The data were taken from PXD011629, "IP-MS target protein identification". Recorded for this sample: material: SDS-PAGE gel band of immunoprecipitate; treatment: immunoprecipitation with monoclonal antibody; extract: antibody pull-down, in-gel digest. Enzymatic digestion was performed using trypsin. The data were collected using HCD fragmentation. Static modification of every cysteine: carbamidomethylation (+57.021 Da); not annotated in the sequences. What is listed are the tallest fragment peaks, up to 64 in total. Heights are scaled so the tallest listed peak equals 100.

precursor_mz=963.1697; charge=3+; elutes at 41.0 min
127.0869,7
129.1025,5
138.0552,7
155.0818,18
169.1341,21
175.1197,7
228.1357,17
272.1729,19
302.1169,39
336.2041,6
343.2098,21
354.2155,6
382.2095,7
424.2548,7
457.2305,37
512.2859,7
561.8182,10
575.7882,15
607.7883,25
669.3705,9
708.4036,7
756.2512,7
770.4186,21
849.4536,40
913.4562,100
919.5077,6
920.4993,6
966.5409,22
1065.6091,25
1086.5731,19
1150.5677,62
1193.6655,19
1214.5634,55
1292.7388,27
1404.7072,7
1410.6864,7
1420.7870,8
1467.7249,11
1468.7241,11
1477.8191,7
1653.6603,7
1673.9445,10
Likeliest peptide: KAVQGGGATPVVGAVQGPVPGM[Oxidation]PPM[Oxidation]TQAPR (0.90)
Modified residues: oxidation on M22 and oxidation on M25; Molecular formula: C124H207N37O38S2; Share of listed intensity explained: 86%; Backbone bonds with an ion: 14 of 29; Source protein: U1 small nuclear ribonucleoprotein A (SNRPA, P09012); Position in protein: 123-152; Observed mass: 2886.487 Da; Residues the ladder does not order: K1-A8, P10-V11, P18-V19, P20-M22, P23-Q27
Ion assignments: y_1 at 175.1197; y_2 at 272.1729; y_3 at 343.2098; y_8 at 913.4562; y_8++ at 457.2305; y_11 at 1214.5634; y_11++ at 607.7883; y_13 at 1410.6864; y_14 at 1467.7249; b_8 at 669.3705; b_9 at 770.4186; b_11 at 966.5409; b_12 at 1065.6091; b_13++ at 561.8182; b_14 at 1193.6655; b_15 at 1292.7388; b_16 at 1420.7870; b_17 at 1477.8191; b_19 at 1673.9445; y_11-CH4SO at 1150.5677; y_11-CH4SO++ at 575.7882; b_10-H2O at 849.4536; internal-GP-CO at 127.0869; internal-GP at 155.0818; internal-VQ at 228.1357; internal-PGM[Oxidation] at 302.1169; internal-VQGP at 382.2095; internal-PVVGA at 424.2548; y_14 iso1 at 1468.7241